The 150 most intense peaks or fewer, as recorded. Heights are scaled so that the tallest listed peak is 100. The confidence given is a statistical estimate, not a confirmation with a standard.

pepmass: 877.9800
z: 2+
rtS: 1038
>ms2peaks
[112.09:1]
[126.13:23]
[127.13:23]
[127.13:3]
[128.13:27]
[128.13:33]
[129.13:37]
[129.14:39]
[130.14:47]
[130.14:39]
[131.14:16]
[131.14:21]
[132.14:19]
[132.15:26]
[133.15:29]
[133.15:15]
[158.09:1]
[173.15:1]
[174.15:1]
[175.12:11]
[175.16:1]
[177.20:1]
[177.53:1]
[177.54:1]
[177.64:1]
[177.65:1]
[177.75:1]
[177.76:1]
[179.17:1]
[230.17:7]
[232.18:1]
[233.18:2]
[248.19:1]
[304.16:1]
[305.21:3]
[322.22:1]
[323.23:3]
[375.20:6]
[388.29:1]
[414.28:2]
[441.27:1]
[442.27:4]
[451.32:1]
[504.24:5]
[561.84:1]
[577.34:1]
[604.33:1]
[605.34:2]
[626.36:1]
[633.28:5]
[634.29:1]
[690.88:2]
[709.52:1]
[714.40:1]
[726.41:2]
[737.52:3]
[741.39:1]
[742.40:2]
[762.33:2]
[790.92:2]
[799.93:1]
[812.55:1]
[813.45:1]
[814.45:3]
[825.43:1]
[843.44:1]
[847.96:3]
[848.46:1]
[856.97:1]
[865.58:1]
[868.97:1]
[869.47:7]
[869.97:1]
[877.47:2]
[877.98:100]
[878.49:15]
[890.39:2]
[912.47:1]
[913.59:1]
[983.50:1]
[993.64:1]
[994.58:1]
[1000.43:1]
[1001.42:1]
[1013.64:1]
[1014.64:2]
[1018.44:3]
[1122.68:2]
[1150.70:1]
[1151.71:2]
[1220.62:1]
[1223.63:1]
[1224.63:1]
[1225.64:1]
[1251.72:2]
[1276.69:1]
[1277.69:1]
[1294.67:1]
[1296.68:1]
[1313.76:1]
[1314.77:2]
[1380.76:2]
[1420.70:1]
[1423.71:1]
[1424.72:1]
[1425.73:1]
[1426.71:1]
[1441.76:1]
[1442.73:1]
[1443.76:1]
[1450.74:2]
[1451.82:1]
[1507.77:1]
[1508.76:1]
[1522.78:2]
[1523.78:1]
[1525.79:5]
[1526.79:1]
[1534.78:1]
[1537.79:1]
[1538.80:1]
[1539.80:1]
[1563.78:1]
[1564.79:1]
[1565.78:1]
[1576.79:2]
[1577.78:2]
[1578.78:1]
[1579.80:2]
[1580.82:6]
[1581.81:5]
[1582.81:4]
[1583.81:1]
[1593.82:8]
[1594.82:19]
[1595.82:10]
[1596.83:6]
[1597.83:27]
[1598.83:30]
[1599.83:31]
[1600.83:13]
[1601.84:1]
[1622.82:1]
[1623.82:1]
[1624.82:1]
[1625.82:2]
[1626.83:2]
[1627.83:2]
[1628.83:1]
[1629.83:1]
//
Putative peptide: [TMTpro]-K[TMTpro]QQEEEAER, probability 99%
Modifications: a TMTpro tag on the N-terminus and a TMTpro tag on K1
Formula: C61[13C]14H125N17[15N]4O26
Calculated mass: 1753.9456 Da
Mass error: -0.1 ppm
Species: Homo sapiens
Fragment matches: 112.09: imm. R-NH3; 126.13: reporter; 127.13: reporter; 127.13: reporter; 128.13: reporter; 128.13: reporter; 129.13: reporter; 129.14: reporter; 130.14: reporter; 130.14: reporter; 131.14: reporter; 131.14: reporter; 132.14: reporter; 132.15: reporter; 133.15: reporter; 133.15: reporter; 158.09: y1-NH3; 175.12: y1; 304.16: y2; 305.21: tag ion; 375.20: y3; 504.24: y4; 561.84: b4++; 626.36: b5++; 633.28: y5; 634.29: y5 M+1; 690.88: b6++; 709.52: a1; 726.41: b7++; 737.52: b1; 762.33: y6; 790.92: b8++; 865.58: b2; 868.97: prec-H2O++; 869.47: prec-NH3++; 869.97: prec-NH3++ M+1; 877.98: prec++; 878.49: prec++ M+1; 890.39: y7; 993.64: b3; 1000.43: y8-H2O; 1001.42: y8-NH3; 1018.44: y8; 1122.68: b4; 1251.72: b5; 1380.76: b6

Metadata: Digested with trypsin. These are HCD spectra.